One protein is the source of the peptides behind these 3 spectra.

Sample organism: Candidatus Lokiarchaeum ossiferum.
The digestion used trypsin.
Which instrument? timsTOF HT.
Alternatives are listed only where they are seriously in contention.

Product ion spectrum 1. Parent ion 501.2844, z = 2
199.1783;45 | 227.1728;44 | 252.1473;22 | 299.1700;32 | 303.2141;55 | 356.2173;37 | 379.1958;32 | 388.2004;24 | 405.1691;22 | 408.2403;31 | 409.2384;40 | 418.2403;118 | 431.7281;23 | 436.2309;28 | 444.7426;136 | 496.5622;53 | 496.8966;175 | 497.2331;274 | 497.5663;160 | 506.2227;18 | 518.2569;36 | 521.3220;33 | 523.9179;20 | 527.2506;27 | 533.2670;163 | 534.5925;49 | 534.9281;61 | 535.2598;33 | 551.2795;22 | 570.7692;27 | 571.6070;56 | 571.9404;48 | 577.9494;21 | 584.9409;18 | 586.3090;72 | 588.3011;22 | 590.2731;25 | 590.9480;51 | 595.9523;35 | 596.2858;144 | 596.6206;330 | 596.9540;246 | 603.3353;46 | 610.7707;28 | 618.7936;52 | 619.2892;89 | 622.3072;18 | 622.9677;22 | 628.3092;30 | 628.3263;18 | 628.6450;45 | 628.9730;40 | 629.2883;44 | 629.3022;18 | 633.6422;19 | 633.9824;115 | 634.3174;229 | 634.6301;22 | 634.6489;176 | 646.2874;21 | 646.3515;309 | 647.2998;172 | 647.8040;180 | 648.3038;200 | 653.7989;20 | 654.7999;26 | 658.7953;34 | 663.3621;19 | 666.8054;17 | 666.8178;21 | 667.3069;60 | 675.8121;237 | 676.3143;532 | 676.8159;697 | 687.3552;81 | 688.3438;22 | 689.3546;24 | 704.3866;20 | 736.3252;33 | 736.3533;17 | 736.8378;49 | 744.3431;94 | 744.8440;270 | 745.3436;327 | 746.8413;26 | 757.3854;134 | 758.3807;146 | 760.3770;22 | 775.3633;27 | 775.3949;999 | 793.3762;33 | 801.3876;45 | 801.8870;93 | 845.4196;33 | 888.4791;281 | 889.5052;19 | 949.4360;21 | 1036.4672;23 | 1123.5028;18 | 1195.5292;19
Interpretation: IIEIDDRK - 0.99
Fragment ions: 303.2141 is y2; 418.2403 is y3; 533.2670 is y4; 646.3515 is y5; 775.3949 is y6; 388.2004 is y6++; 888.4791 is y7; 444.7426 is y7++; 227.1728 is b2; 356.2173 is b3; 757.3854 is y6-H2O; 379.1958 is y6-H2O++; 436.2309 is y7-NH3++; 199.1783 is a2

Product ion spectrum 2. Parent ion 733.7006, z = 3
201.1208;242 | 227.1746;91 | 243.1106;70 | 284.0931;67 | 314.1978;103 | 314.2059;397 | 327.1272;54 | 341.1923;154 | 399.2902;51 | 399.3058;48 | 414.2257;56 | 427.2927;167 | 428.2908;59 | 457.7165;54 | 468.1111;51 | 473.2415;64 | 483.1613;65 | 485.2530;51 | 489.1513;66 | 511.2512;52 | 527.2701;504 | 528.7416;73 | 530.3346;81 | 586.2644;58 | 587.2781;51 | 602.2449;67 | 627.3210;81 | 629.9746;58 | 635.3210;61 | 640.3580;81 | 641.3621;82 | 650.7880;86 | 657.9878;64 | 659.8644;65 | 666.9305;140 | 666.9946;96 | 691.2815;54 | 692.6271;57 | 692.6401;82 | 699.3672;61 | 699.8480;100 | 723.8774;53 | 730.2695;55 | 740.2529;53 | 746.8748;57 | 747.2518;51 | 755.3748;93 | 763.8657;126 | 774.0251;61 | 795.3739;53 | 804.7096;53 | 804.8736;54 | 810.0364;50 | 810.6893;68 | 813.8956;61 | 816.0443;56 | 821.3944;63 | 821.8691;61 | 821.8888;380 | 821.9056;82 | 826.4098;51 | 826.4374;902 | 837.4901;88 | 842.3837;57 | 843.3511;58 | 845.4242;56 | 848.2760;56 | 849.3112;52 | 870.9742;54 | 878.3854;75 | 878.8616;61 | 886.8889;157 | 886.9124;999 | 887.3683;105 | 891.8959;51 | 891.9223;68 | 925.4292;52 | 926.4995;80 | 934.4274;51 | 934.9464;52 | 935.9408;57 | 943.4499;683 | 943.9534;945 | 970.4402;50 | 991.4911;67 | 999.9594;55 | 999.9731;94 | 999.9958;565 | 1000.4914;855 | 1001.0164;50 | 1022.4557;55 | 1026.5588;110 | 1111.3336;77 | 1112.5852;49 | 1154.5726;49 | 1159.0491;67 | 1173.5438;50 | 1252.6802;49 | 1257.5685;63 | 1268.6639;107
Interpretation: SIIIMDEENQTVWLWHGK - 0.99
Fragment ions: 341.1923 is y3; 527.2701 is y4; 640.3580 is y5; 826.4374 is y6; 1026.5588 is y8; 1268.6639 is y10; 763.8657 is y12++; 821.3944 is y13++; 886.9124 is y14++; 943.4499 is y15++; 999.9958 is y16++; 666.9946 is y16+++; 201.1208 is b2; 314.2059 is b3; 427.2927 is b4; 1173.5438 is b10; 878.3854 is y14-NH3++; 934.4274 is y15-H2O++; 934.9464 is y15-NH3++; 991.4911 is y16-NH3++; 1257.5685 is b11-NH3; 227.1746 is int. II; 243.1106 is int. NQ; 473.2415 is int. IIMD; 943.9534 is y15++ isotope; 1000.4914 is y16++ isotope

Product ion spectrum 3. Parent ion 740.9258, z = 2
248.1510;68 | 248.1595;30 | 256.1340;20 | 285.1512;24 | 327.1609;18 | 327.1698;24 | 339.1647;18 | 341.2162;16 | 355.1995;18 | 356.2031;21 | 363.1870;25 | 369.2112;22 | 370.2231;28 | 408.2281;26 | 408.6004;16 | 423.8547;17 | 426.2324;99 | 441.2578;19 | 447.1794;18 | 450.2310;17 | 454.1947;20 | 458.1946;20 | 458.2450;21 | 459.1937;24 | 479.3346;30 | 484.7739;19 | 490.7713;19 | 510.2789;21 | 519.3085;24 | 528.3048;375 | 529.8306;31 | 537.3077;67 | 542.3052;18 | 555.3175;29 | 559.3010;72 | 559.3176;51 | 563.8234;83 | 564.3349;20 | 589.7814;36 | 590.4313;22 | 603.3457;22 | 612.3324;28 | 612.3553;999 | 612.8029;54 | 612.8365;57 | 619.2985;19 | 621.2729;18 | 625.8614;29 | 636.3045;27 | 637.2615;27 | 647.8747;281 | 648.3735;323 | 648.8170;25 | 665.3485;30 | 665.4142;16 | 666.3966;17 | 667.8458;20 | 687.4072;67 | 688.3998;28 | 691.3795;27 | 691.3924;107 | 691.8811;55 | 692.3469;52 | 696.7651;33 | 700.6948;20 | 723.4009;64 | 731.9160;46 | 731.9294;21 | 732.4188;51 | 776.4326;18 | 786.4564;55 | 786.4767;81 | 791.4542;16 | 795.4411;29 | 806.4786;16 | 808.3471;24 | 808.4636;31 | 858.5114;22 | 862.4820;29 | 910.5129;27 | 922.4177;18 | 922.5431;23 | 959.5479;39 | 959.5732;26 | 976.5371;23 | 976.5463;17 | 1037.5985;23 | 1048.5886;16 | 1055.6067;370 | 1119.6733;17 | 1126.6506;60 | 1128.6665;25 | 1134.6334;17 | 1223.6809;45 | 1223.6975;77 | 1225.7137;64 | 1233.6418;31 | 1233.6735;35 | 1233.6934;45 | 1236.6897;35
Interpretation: VSAPAPTAVKPVDTK - 0.99
Fragment ions: 248.1595 is y2; 363.1870 is y3; 559.3010 is y5; 687.4072 is y6; 786.4767 is y7; 1055.6067 is y10; 528.3048 is y10++; 1126.6506 is y11; 563.8234 is y11++; 1223.6975 is y12; 612.3553 is y12++; 647.8747 is y13++; 691.3924 is y14++; 355.1995 is b4; 426.2324 is b5; 922.5431 is b10; 1233.6934 is b13; 1037.5985 is y10-H2O; 519.3085 is y10-H2O++; 555.3175 is y11-NH3++; 603.3457 is y12-H2O++; 408.2281 is b5-H2O; 776.4326 is b9-H2O; 731.9160 is precursor-H2O++; 732.4188 is precursor-NH3++; 327.1698 is int. SAPA; 537.3077 is int. PAPTAV; 648.3735 is y13++ isotope

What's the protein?
Gelsolin-like domain-containing protein (NEF87_004609, A0ABY6HXS0).

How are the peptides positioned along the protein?
SIIIMDEENQTVWLWHGK (34-51), IIEIDDRK (87-94), VSAPAPTAVKPVDTK (152-166).

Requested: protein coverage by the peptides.
The sequence coverage is 41 of 240 residues, equal to 17%.